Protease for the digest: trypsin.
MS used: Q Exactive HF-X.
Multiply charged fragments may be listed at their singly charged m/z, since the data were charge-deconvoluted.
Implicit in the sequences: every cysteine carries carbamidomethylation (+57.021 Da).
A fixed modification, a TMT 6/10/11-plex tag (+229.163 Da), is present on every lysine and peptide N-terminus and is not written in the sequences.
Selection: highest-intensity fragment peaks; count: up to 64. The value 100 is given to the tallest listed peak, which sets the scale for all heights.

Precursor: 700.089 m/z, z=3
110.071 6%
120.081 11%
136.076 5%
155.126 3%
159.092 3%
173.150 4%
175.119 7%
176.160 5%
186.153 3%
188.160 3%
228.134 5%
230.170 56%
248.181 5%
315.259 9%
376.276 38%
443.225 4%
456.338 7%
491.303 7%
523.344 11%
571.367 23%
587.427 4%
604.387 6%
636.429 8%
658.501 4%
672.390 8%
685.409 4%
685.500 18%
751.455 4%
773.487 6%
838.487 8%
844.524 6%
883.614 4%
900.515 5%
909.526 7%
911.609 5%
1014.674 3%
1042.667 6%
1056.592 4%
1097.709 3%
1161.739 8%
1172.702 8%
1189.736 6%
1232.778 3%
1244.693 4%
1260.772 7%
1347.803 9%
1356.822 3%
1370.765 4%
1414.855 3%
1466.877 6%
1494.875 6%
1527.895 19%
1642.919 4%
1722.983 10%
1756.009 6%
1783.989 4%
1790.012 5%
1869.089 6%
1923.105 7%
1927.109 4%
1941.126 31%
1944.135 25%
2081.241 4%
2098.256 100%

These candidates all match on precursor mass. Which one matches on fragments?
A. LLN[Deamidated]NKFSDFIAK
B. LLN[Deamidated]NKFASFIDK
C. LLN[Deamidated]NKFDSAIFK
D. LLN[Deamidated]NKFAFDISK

Choose B, LLN[Deamidated]NKFASFIDK. Matched b and y ions per candidate: 12 for A, 19 for B, 14 for C and 14 for D.

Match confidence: 99%
Matched peaks: y1+ at 376.276; y2+ at 491.303; y3+ at 604.387; y4+ at 751.455; y5+ at 838.487; y6+ at 909.526; y7+ at 1056.592; y9+ at 1527.895; y10+ at 1642.919; y11+ at 1756.009; b2+ at 456.338; b3+ at 571.367; b4+ at 685.409; b5+ at 1042.667; b6+ at 1189.736; b7+ at 1260.772; b8+ at 1347.803; b9+ at 1494.875; b11+ at 1722.983; b6-NH3+ at 1172.702; a1+ at 315.259; a5+ at 1014.674; a6+ at 1161.739; a7+ at 1232.778; a9+ at 1466.877; p+ at 2098.256; imm. F at 120.081; tag ion at 230.170